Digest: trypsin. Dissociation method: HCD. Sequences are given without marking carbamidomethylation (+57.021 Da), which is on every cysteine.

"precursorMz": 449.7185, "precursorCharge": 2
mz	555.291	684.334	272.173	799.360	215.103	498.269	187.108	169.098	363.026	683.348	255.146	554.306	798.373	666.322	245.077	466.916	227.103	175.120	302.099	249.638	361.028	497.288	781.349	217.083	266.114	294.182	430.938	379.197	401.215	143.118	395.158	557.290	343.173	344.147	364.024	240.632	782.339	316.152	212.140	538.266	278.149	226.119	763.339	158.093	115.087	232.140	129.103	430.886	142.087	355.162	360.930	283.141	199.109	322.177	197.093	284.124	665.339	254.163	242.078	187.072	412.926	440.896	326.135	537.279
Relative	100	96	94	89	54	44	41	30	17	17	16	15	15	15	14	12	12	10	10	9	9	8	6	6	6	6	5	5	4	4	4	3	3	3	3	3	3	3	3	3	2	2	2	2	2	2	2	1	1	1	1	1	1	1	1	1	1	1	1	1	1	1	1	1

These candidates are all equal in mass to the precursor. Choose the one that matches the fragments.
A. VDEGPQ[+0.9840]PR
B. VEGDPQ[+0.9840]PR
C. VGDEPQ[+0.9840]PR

A
Totals of matched b and y ions: 11 for A, 6 for B and 6 for C.

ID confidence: high
Peak labels: y1-NH3 = 158.093, y1 = 175.120, internal EG = 187.072, a2 = 187.108, b2-H2O = 197.093, internal PQ[+0.9840]-CO = 199.109, b2 = 215.103, internal DE-CO = 217.083, internal PQ[+0.9840] = 227.103, internal DE = 245.077, y4 2+ = 249.638, y2-H2O = 254.163, y2-NH3 = 255.146, internal EGP-H2O = 266.114, y2 = 272.173, y5 2+ = 278.149, internal EGP = 284.124, internal DEG = 302.099, a3 = 316.152, b3-H2O = 326.135, b3 = 344.147, y3 = 401.215, y4 = 498.269, y5-NH3 = 538.266, y5 = 555.291, y6-H2O = 666.322, y6 = 684.334, y7-H2O = 781.349, y7-NH3 = 782.339, y7 = 799.360